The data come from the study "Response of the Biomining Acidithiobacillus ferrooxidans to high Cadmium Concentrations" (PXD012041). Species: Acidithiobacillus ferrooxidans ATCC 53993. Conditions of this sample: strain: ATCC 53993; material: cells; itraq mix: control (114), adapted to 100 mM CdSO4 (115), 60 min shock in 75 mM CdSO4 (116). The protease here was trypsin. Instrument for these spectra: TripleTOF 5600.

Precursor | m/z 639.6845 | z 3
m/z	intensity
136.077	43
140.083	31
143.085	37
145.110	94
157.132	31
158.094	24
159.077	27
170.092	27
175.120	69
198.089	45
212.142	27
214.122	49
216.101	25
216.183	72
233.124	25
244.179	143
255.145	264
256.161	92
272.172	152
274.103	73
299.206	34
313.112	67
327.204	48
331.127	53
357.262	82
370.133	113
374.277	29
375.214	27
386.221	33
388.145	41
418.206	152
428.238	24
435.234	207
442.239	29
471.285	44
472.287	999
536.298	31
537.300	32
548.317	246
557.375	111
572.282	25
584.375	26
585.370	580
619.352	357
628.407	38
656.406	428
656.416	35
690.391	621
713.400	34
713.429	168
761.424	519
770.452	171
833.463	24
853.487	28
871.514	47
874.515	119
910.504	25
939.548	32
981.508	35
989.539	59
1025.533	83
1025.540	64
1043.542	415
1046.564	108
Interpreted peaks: {"y1": 175.120, "y2": 272.172, "y3": 435.234, "y4": 548.317, "y5": 619.352, "y6": 690.391, "y7": 761.424, "y8": 874.515, "y9": 989.539, "y10": 1046.564, "b1": 244.179, "b2": 357.262, "b3": 472.287, "b4": 585.370, "b5": 656.406, "b6": 713.429, "b7": 770.452, "b8": 871.514, "b10": 1043.542, "y1-NH3": 158.094, "y2-NH3": 255.145, "y3-NH3": 418.206, "b8-H2O": 853.487, "b9-H2O": 910.504, "b10-H2O": 1025.540, "a1": 216.183, "a4": 557.375, "internal GT": 159.077, "internal TGD": 274.103, "internal LAAA": 327.204, "internal GTGD": 331.127, "Imm-Y": 136.077, "whole tag": 145.110}
Possible peptides: {"(+144.10)-VLDLAGGTGDLAAAIYPR": 0.99}
PTMs: an iTRAQ 4-plex tag on the N-terminus
Monoisotopic mass: 1916.0489 Da
Bond coverage: 17 of 17
Protein: Ubiquinone/menaquinone biosynthesis C-methyltransferase UbiE (ubiE, A0A2W1KLH6)
Precursor neutral mass: 1916.032 Da
Order not shown by the fragments: none